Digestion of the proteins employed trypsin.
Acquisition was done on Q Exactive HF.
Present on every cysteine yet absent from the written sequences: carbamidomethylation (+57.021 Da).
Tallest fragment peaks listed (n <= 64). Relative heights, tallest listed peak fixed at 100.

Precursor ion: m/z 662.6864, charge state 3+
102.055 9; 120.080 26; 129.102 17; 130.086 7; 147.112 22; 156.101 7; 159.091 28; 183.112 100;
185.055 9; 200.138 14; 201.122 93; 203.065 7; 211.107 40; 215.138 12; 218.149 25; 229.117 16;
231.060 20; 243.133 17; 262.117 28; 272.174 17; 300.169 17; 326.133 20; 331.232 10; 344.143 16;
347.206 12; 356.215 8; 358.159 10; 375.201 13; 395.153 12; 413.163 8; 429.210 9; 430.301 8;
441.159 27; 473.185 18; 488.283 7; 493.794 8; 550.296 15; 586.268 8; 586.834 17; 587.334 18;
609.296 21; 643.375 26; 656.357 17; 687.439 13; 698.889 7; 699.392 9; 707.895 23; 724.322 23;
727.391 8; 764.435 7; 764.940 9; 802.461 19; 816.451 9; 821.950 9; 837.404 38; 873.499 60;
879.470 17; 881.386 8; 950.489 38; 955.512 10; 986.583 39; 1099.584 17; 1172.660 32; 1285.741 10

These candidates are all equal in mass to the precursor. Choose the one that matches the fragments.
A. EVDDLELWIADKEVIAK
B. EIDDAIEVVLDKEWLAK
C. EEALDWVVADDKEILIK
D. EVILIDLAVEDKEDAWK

Result: A, EVDDLELWIADKEVIAK. b and y ions matched to peaks: 19 for A, 6 for B, 1 for C and 3 for D.

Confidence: 0.99
What each peak is: [(102.055, "a1+"), (129.102, "y1-H2O+"), (130.086, "y1-NH3+"), (147.112, "y1+"), (159.091, "Imm-W"), (200.138, "y2-H2O+"), (201.122, "a2+"), (203.065, "internal-DD-CO"), (211.107, "b2-H2O+"), (215.138, "internal-LE-CO"), (218.149, "y2+"), (229.117, "b2+"), (231.060, "internal-DD"), (243.133, "internal-LE"), (272.174, "internal-LW-CO"), (300.169, "internal-LW"), (326.133, "b3-H2O+"), (331.232, "y3+"), (344.143, "b3+"), (356.215, "internal-LEL"), (358.159, "internal-DLE"), (429.210, "internal-ELW"), (430.301, "y4+"), (441.159, "b4-H2O+"), (473.185, "internal-DDLE"), (493.794, "y9++"), (586.834, "y10++"), (587.334, "y10++ 13C"), (643.375, "y11++"), (687.439, "y6+"), (698.889, "y12-H2O++"), (699.392, "y12-H2O++ 13C"), (707.895, "y12++"), (764.435, "y13++"), (764.940, "y13++ 13C"), (802.461, "y7+"), (821.950, "y14++"), (873.499, "y8+"), (879.470, "y15++"), (986.583, "y9+"), (1172.660, "y10+"), (1285.741, "y11+")]
Looks chimeric with: GGFILLDGETFR (2+), giving b3+ 262.117, b4+ 375.201, b5+ 488.283, y5+ 609.296, y6+ 724.322, y7+ 837.404, y8+ 950.489